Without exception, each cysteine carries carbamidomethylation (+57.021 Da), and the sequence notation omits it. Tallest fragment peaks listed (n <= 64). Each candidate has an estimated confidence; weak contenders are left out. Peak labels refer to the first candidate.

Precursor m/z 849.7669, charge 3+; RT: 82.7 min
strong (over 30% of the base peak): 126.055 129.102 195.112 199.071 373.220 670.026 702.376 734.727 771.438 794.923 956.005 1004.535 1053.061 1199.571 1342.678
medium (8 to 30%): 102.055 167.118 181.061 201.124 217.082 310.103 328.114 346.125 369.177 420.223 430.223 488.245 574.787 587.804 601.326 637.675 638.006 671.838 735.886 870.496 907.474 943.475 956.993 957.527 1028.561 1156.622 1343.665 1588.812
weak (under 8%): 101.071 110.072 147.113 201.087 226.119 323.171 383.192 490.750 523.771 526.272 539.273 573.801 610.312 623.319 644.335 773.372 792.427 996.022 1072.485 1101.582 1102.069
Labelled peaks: 101.071 immonium Q, 102.055 a_1, 110.072 immonium H, 167.118 PP-CO internal, 195.112 PP internal, 199.071 b_2-H2O, 217.082 b_2, 226.119 PQ internal, 323.171 PPQ internal, 328.114 b_3-H2O, 346.125 b_3, 373.220 y_3, 420.223 PPPQ internal, 488.245 y_4, 601.326 y_5, 734.727 y_21^3+, 771.438 y_7, 794.923 y_15^2+, 870.496 y_8, 907.474 y_17^2+, 956.005 y_18^2+, 957.527 y_9, 996.022 y_19-NH3^2+, 1004.535 y_19^2+, 1028.561 y_10, 1053.061 y_20^2+, 1101.582 y_21^2+, 1156.622 y_11
Best hit: [+42.0106]-SSEPPPPPQPPTHQASVGLLDTPR (0.99)
Calculated monoisotopic mass: 2546.2765 Da; Cleavages seen: 15 of 23; Protein match: Calcium-regulated heat-stable protein 1 (CARHSP1, Q9Y2V2); Species: Homo sapiens; Measured neutral mass: 2546.279 Da; Stretches of unproven order: S1-S2, P8-Q9, P10-H13, G18-L19, T22-R24

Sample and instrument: The specimen is from Homo sapiens. Experimental condition: strain: U2OS; material: cells. Digestion of the proteins employed trypsin. Acquired on Q Exactive.